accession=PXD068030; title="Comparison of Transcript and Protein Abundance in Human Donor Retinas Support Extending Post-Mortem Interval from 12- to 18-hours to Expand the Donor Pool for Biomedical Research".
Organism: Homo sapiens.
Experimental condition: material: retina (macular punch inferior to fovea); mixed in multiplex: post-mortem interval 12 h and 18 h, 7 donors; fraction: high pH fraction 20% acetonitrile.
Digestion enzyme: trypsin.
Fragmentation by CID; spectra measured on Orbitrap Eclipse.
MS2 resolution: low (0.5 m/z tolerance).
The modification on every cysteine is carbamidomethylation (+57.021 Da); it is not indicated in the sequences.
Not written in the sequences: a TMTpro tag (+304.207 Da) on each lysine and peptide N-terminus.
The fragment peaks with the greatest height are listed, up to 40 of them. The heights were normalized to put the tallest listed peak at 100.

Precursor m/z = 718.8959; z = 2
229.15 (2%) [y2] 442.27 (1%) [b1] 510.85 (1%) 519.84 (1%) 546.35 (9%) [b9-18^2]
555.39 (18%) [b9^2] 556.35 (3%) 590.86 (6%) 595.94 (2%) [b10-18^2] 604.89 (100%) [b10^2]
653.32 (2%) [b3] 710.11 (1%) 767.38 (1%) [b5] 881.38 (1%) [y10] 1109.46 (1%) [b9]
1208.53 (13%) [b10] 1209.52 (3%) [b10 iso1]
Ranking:
* HNPGGPSSAVPL, secure
PTMs: only the fixed ones; Calculated monoisotopic mass: 1435.7744 Da; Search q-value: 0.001; Source protein: Retinol-binding protein 3 (RBP3, P10745); Observed mass: 1435.777 Da; Specificity: one end was not made by the enzyme; Order not fixed by the main ion series: P6-A9, P11-L12